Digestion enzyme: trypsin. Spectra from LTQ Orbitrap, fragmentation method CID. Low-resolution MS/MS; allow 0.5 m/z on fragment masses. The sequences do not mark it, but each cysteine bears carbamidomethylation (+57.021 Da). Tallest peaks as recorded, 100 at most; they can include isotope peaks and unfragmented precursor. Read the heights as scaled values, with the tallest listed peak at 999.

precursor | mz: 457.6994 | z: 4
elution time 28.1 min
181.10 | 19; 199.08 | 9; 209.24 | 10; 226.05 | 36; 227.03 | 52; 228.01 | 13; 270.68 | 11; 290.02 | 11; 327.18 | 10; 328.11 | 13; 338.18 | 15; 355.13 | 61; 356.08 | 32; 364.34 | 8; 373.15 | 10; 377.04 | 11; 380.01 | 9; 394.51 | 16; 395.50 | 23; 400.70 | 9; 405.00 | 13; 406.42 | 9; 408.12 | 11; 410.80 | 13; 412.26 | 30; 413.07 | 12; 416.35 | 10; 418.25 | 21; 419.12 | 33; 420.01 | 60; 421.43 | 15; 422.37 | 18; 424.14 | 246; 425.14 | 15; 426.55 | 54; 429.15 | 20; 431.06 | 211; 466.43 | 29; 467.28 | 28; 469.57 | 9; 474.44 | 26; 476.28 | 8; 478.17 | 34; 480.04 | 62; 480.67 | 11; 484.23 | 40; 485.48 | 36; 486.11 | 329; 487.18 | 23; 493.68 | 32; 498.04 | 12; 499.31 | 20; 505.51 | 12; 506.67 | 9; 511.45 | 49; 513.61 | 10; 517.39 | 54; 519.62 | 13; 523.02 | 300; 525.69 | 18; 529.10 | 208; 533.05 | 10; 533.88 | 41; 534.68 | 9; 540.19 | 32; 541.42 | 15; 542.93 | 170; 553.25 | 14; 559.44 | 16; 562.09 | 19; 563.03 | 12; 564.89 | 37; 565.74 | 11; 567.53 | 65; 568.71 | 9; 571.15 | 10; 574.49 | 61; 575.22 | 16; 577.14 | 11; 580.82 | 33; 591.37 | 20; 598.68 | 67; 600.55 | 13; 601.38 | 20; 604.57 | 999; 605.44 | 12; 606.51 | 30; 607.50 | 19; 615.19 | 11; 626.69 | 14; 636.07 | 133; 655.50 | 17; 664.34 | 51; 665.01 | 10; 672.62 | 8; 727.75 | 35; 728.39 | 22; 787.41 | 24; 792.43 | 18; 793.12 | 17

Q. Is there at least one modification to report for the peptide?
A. Negative.

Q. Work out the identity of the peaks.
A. 484.23 y4 | 478.17 y8^2 | 542.93 y9^2 +E | 636.07 y11^2 +GE | 424.14 y11^3 | 486.11 y13^3 +GK | 529.10 y14^3 +E | 523.02 y14-H2O^3 | 226.05 b2-H2O | 355.13 b3-H2O

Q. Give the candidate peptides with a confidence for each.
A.
  QDEGKGEEREADQEHA 0.99

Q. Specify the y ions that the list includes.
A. y4, y8, y9, y11, y13 and y14.